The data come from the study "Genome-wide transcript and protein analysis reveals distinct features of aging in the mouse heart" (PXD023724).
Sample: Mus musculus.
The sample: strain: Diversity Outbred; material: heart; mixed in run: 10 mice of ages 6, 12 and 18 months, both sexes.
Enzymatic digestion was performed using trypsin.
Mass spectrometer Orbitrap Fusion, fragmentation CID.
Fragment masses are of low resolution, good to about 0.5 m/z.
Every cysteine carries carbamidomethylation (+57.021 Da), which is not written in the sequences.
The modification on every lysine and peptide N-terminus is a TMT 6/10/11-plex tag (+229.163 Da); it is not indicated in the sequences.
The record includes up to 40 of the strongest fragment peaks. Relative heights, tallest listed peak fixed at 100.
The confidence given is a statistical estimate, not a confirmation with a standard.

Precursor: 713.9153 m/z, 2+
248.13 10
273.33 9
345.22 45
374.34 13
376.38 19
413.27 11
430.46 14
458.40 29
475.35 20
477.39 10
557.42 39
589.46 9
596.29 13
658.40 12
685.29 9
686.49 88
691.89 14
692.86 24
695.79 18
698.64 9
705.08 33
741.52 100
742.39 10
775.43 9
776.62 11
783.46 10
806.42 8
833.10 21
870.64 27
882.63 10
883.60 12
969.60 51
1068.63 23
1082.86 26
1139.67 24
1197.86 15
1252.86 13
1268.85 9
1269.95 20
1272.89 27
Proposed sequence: DLVEPWVAIR (confidence 99%)
Formula: C64[13C]4H108N15[15N]O17
Theoretical neutral mass: 1425.8183 Da
Mass error: -1.6 ppm
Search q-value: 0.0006
Protein: Ephrin type-B receptor 4 (Ephb4, P54761)
Taxon: Mus musculus
Neutral mass: 1425.816 Da
Peak annotations: 345.22 b1, 430.46 a2, 458.40 y4 or b2, 557.42 b3, 658.40 a4, 686.49 b4, 705.08 prec-H2O²⁺, 741.52 y6, 742.39 y6 M+1, 783.46 b5, 870.64 y7, 969.60 y8, 1068.63 b7, 1082.86 y9, 1139.67 b8, 1252.86 b9